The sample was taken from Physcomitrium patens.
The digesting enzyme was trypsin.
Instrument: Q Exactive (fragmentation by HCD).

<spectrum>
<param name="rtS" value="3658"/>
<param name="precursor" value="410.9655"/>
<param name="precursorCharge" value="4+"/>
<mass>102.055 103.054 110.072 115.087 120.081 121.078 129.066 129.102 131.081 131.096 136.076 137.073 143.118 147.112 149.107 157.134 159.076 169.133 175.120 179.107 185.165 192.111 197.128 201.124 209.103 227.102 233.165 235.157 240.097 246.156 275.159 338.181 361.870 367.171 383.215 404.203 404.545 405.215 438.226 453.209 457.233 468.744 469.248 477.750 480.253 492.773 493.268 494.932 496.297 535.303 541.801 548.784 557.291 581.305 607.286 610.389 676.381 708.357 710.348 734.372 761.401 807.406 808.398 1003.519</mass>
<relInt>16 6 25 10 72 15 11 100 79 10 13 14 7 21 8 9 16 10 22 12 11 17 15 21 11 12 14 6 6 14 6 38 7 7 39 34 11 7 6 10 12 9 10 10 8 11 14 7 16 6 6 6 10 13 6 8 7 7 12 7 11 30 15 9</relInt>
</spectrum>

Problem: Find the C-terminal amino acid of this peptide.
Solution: Arginine, symbol R.

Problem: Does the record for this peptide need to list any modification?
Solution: No, none.

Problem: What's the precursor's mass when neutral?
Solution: (m/z − 1.00728) × 4 = 1639.833 Da.

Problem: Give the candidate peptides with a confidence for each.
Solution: SALGTHAPVPEKDYR 99%

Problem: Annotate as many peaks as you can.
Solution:
mz,ion
102.055,Imm-E
110.072,Imm-H
131.081,a2
136.076,Imm-Y
159.076,b2
175.120,y1
338.181,y2
367.171,internal GTHA
404.203,y6++
404.545,y10+++
438.226,y11+++
453.209,y3
457.233,y12+++
494.932,y13+++
581.305,y4
710.348,y5
807.406,y6
1003.519,y8

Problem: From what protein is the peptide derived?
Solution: Uncharacterized protein (LOC112281367, A9SPX3), residues 20 to 34.

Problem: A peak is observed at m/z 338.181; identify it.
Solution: m/z 338.181, ion y2, the last 2 residues (YR), charge 1+.

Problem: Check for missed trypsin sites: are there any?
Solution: Uncut after K12; total 1.